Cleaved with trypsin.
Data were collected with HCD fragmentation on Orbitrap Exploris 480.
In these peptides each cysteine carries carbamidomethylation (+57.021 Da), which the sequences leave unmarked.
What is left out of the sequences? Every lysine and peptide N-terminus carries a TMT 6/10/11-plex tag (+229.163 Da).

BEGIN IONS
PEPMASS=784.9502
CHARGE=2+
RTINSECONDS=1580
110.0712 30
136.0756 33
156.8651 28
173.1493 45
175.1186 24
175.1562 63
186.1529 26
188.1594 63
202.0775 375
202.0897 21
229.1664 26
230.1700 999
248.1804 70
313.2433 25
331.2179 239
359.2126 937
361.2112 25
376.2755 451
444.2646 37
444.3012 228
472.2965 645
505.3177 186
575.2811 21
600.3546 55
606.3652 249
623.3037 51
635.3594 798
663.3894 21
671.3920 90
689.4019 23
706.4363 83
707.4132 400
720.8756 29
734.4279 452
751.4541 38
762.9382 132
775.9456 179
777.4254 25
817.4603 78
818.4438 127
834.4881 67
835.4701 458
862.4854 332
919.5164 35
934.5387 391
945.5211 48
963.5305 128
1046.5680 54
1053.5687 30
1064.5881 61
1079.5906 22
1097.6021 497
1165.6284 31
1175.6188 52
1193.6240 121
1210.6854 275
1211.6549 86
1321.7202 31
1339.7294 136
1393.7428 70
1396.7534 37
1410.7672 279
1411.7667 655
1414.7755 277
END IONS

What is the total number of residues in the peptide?
Number of residues: 9.

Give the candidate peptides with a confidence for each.
1) EIYVQTTEK | 99%

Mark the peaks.
136.0756: imm(Y)
230.1700: cleaved tag
331.2179: a1
359.2126: b1
376.2755: y1
444.3012: a2
472.2965: b2
505.3177: y2
606.3652: y3
635.3594: b3
689.4019: y4-H2O
706.4363: a4
707.4132: y4
734.4279: b4
775.9456: precursor-H2O^2+
817.4603: y5-H2O
818.4438: y5-NH3
834.4881: a5
835.4701: y5
862.4854: b5
934.5387: y6
945.5211: b6-H2O
963.5305: b6
1046.5680: b7-H2O
1064.5881: b7
1079.5906: y7-H2O
1097.6021: y7
1165.6284: a8
1175.6188: b8-H2O
1193.6240: b8
1210.6854: y8

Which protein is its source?
Peptidase S9 (AOB46_16270, A0A0N0ZUJ4, Chryseobacterium indologenes), residues 368 to 376; number of other genes with the same peptide: 4.

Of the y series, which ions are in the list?
y1, y2, y3, y4, y5, y6, y7 and y8.

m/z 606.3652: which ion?
That peak, m/z 606.3652, is y3: the last 3 residues (TEK), charge 1+.

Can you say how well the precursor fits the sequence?
The error is -0.3 ppm relative to the theoretical m/z of 784.9504.